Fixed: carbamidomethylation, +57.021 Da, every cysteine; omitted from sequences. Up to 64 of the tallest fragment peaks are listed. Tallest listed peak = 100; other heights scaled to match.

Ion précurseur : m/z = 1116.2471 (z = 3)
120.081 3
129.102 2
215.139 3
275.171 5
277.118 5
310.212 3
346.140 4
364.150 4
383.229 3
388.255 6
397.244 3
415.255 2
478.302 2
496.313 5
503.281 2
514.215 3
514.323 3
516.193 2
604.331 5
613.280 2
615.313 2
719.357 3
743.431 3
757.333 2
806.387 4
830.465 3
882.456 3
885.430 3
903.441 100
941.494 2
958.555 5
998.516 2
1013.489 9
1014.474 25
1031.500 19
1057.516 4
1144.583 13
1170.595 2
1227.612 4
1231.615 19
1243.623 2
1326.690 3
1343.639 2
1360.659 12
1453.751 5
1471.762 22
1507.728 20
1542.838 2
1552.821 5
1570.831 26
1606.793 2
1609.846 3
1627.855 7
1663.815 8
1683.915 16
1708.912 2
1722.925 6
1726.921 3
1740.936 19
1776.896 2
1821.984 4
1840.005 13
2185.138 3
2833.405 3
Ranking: {"ITLSVTQSKPETGEVIGVFESIQPSDTDLGAK": "almost certain, 99%"}
Modified residues: none
Elemental formula: C146H240N36O53
Calculated mass: 3345.7191 Da
Intensity explained: 91%
Bond coverage: 22 of 31
Neutral mass: 3345.719 Da
Order not shown by the fragments: I1-T2, L3-S4, T6-Q7, P10-E14, G30-K32
Identified fragments:
- 275.171: y3
- 388.255: y4
- 503.281: y5
- 604.331: y6
- 719.357: y7
- 806.387: y8
- 903.441: y9
- 1031.500: y10
- 1144.583: y11
- 1231.615: y12
- 1360.659: y13
- 1507.728: y14
- 1606.793: y15
- 1663.815: y16
- 1776.896: y17
- 2833.405: y27
- 215.139: b2
- 415.255: b4
- 514.323: b5
- 743.431: b7
- 830.465: b8
- 958.555: b9
- 1471.762: b14
- 1570.831: b15
- 1683.915: b16
- 1740.936: b17
- 1840.005: b18
- 129.102: y1-H2O
- 885.430: y9-H2O
- 1013.489: y10-H2O
- 1014.474: y10-NH3
- 1343.639: y13-NH3
- 310.212: b3-H2O
- 397.244: b4-H2O
- 496.313: b5-H2O
- 1453.751: b14-H2O
- 1552.821: b15-H2O
- 1722.925: b17-H2O
- 1821.984: b18-H2O
- 2185.138: b21-H2O
- 1542.838: a15
- 277.118: internal FE
- 346.140: internal FES-H2O
- 364.150: internal FES
- 514.215: internal PETGE
- 516.193: internal PSDTD
- 613.280: internal PETGEV
- 120.081: imm. F

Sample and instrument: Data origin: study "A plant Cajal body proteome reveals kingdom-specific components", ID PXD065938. The material is from Nicotiana benthamiana. Conditions of this sample: material: leaf nuclear fractions and isolated Cajal bodies; extract: fluorescence-activated sorted nuclei and particles, crosslink reversed; method: label-free, Orbitrap Exploris 480, top20 HCD; pooled peak list. Proteolysis: trypsin. These are deconvoluted peaks, so an ion of higher charge, the precursor included, can appear at its 1+ m/z.